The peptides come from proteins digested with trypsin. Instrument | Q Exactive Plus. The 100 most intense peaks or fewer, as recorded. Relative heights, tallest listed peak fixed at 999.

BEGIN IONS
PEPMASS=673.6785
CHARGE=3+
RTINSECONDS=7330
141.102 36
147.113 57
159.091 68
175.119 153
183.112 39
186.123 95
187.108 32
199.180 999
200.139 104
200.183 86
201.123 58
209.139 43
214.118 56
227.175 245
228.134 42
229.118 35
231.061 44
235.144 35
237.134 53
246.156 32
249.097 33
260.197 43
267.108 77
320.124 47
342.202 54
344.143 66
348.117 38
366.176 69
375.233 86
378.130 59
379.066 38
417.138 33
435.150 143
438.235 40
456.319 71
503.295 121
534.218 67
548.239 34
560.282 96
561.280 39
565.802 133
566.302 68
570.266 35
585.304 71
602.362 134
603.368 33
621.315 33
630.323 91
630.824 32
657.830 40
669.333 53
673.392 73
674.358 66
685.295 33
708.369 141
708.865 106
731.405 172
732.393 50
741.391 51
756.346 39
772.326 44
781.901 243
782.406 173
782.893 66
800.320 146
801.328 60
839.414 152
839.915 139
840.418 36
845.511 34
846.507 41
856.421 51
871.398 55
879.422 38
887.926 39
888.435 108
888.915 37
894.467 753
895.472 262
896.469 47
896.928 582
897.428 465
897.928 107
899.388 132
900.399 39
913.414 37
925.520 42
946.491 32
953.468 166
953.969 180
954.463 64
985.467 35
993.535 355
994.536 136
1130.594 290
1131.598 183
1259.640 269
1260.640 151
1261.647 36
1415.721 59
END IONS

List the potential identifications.
LLDDFGVEHVYEVQSLR (near certain)

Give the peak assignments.
- 199.18: a2
- 894.47: y7
- 896.93: y15++
- 897.43: y15++ iso1
- 993.54: y8
- 1130.59: y9
- 1259.64: y10
- 895.47: y7 iso1
- 227.18: b2
- 781.90: y13++
- 1131.60: y9 iso1
- 953.97: y16++ iso1
- 782.41: y13++ iso1
- 731.41: y6
- 953.47: y16++
- 175.12: y1
- 839.41: y14++
- 1260.64: y10 iso1
- 435.15: internal DDFG
- 708.37: y12++
- 839.92: y14++ iso1
- 994.54: y8 iso1
- 602.36: y5
- 565.80: y9++
- 503.30: y4
- 897.93: y15++ iso2
- 708.87: y12++ iso1
- 200.14: internal VQ-CO
- 630.32: y10++
- 375.23: y3
- 200.18: a2 iso1
- 267.11: internal EH
- 366.18: internal VEH
- 566.30: y9++ iso1
- 344.14: internal LDD
- 954.46: y16++ iso2
- 378.13: internal DDF
- 1415.72: y12
- 201.12: internal SL
- 342.20: b3
- 237.13: internal HV
- 320.12: internal DFG
- 896.47: y7 iso2
- 231.06: internal DD
- 209.14: internal HV-CO
- 228.13: internal VQ
- 887.93: y15-H2O++
- 183.11: internal SL-H2O
- 840.42: y14++ iso2
- 1261.65: y10 iso2
- 229.12: internal LD
- 249.10: internal EH-H2O
- 621.32: y10-H2O++
- 603.37: y5 iso1
- 630.82: y10++ iso1

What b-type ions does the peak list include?
b2 and b3.

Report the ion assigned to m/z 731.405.
Peak m/z 731.405 -> y6: the last 6 residues (EVQSLR), charge 1+.

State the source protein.
Disease resistance protein (TIR-NBS class) (At4g09420, Q9M0Q0), residues 350 to 366 (shared; other genes: 1).

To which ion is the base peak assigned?
m/z 199.180: a2, the first 2 residues (LL), charge 1+, minus CO.